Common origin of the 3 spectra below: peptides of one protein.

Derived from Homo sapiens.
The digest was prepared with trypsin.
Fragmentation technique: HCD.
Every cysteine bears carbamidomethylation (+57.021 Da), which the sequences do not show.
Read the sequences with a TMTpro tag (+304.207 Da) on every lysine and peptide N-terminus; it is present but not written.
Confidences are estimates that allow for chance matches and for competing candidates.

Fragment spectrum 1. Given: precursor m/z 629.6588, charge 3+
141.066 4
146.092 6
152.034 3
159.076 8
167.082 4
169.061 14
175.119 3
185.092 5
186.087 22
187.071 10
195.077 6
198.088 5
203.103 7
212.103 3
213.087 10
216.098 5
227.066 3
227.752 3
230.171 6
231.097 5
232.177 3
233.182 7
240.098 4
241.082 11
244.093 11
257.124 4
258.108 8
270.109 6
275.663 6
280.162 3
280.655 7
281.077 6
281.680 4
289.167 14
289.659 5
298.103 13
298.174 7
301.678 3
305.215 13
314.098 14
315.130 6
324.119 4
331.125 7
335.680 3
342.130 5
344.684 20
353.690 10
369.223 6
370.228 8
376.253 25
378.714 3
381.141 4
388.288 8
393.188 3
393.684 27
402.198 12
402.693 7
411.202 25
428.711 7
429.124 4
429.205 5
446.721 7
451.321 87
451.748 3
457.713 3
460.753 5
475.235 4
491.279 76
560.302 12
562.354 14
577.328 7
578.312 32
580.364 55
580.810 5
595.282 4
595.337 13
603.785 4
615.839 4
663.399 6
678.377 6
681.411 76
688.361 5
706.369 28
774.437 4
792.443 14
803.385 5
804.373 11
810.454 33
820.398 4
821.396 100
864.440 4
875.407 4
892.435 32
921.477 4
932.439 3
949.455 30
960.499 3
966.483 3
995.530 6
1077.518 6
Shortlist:
  ADSQDAGQETEK (confidence 99%)
Peak annotations:
159.076: int(DA-CO)
186.087: int(GQ)
187.071: int(DA)
198.088: int(SQ-H2O)
203.103: int(ET-CO)
213.087: int(ET-H2O)
216.098: int(SQ)
231.097: int(ET)
240.098: int(QE-H2O)
244.093: int(QD)
257.124: int(AGQ)
258.108: int(QE)
281.680: y2-H2O++
305.215: cleaved tag
315.130: int(QDA)
331.125: int(DSQ)
376.253: b1
451.321: y1
460.753: y5-H2O++
491.279: b2
560.302: b3-H2O
562.354: y2-H2O
578.312: b3
580.364: y2
663.399: y3-H2O
678.377: a4
681.411: y3
688.361: b4-H2O
706.369: b4
792.443: y4-H2O
803.385: b5-H2O
804.373: b5-NH3
810.454: y4
821.396: b5
864.440: a6
875.407: b6-NH3
892.435: b6
921.477: y5-NH3
949.455: b7
995.530: y6
1077.518: b8

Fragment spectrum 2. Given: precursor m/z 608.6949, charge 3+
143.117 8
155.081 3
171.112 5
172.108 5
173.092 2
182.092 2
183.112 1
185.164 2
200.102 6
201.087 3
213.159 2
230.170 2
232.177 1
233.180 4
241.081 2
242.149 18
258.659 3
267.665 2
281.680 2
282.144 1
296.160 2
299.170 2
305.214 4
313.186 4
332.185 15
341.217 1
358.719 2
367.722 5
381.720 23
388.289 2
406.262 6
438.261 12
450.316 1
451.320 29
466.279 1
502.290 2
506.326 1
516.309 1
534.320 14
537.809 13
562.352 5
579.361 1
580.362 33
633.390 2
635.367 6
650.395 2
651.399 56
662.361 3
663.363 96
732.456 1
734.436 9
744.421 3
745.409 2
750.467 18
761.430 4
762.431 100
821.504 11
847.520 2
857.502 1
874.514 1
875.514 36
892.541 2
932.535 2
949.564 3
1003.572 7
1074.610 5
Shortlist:
  TQEVLQAVAEK (confidence 99%)
Peak annotations:
143.117: int(AV-CO)
171.112: int(AV)
172.108: int(QA-CO)
173.092: int(AE-CO)
185.164: int(VL-CO)
200.102: int(QA)
201.087: int(AE)
213.159: int(VL)
242.149: int(LQ)
281.680: y2-H2O++
299.170: int(QAV)
305.214: cleaved tag
313.186: int(LQA)
341.217: int(VLQ)
406.262: b1
451.320: y1
466.279: y6-H2O++
506.326: a2
516.309: b2-H2O
534.320: b2
562.352: y2-H2O
580.362: y2
633.390: y3-H2O
635.367: a3
651.399: y3
663.363: b3
732.456: y4-H2O
734.436: a4
744.421: b4-H2O
745.409: b4-NH3
750.467: y4
762.431: b4
821.504: y5
847.520: a5
857.502: b5-H2O
875.514: b5
932.535: y6-NH3
949.564: y6
1003.572: b6
1074.610: b7

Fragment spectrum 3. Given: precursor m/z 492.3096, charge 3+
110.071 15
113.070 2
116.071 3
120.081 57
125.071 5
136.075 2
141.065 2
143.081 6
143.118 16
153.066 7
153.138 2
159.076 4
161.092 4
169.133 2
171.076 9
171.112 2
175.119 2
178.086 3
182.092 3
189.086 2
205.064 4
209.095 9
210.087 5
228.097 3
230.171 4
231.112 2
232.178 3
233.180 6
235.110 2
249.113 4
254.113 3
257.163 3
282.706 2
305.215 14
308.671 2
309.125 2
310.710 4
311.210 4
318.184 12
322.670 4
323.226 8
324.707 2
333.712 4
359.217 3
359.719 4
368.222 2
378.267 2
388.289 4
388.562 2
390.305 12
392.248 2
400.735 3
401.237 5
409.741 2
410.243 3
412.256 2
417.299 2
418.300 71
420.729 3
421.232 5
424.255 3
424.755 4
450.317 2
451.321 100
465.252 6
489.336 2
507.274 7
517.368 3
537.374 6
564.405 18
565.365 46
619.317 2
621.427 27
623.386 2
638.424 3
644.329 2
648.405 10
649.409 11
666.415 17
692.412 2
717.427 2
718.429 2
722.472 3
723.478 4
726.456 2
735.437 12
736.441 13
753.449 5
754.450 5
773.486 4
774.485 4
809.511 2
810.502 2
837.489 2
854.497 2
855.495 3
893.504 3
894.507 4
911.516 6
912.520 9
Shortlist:
  LFTSTGLK (confidence 99%)
Peak annotations:
120.081: immonium F
141.065: int(TG-H2O)
143.118: int(GL-CO)
159.076: int(TG)
161.092: int(TS-CO)
171.076: int(TS-H2O)
171.112: int(GL)
189.086: int(TS)
282.706: y2++
305.215: cleaved tag
390.305: a1
418.300: b1
451.321: y1
537.374: a2
564.405: y2
565.365: b2
621.427: y3
638.424: a3
648.405: b3-H2O
666.415: b3
722.472: y4
735.437: b4-H2O
753.449: b4
809.511: y5
854.497: b5
893.504: b6-H2O
911.516: b6

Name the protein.
A-kinase anchor protein 12 (AKAP12, Q02952).